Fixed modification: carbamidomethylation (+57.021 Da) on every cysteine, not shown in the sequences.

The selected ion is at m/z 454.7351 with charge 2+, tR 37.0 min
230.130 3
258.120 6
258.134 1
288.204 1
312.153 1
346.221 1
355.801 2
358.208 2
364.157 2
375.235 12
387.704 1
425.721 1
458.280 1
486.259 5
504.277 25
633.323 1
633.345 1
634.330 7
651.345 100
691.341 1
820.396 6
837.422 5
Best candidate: AWFESLR (almost certain)
PTMs: none
Formula: C43H61N11O11
Mass error: +0.5 ppm
Species: Caulobacter vibrioides
Marked peaks:
230.130  a2
258.120  b2
288.204  y2
358.208  y3-NH3
375.235  y3
486.259  y4-H2O
504.277  y4
651.345  y5
820.396  y6-NH3
837.422  y6

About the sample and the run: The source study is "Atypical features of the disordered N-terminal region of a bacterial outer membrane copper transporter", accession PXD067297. The sample is from Caulobacter vibrioides NA1000. Conditions of this sample: strain: NA1000; medium: PYE. Digest: trypsin. Instrument used: timsTOF Pro.